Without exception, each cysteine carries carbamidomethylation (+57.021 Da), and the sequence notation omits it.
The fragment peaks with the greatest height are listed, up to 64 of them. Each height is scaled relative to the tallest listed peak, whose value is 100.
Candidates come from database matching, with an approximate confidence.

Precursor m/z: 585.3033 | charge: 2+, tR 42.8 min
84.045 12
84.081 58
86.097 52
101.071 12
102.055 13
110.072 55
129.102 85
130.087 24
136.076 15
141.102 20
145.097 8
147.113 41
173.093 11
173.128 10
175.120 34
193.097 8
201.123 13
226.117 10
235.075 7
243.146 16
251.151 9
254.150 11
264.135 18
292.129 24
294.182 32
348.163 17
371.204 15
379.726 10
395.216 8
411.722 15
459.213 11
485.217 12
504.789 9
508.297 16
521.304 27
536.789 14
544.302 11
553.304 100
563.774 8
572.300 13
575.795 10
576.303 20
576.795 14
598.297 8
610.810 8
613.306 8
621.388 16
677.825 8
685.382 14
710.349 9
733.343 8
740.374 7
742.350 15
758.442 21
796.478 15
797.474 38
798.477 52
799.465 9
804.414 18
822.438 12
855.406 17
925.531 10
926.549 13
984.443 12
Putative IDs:
1) M[Oxidation]SIHLIHM[Oxidation]R - 99%
PTMs: oxidation on M1 and oxidation on M8
Elemental formula: C49H84N16O13S2
Theoretical neutral mass: 1168.5845 Da
Mass error: +6.4 ppm
Bond coverage: 6 of 8
Measured neutral mass: 1168.592 Da
Fragment annotation:
175.120  y1
459.213  y3
572.300  y4
685.382  y5
822.438  y6
411.722  y6++
235.075  b2
348.163  b3
485.217  b4
598.297  b5
395.216  y3-CH4SO
508.297  y4-CH4SO
758.442  y6-CH4SO
379.726  y6-CH4SO++
553.304  precursor-CH4SO++
576.303  precursor-H2O++
576.795  precursor-NH3++
86.097  immonium L/I
110.072  immonium H

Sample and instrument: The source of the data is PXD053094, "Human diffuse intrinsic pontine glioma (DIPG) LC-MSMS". Sample species: Homo sapiens. Whole-cell lysates of DIPG cells immunoprecipitated with anti-Flag affinity gel, eluates run on SDS-PAGE, Coomassie-stained bands excised, in-gel digested and analysed by LC-MS/MS on a Q Exactive HF; database search against human UniProt at 1% FDR. Recorded for this sample: material: anti-Flag immunoprecipitate from whole-cell lysate; extract: Flag affinity pull-down, SDS-PAGE gel bands. Proteolytic enzyme: trypsin. Mass spectrometer Q Exactive HF, fragmentation HCD.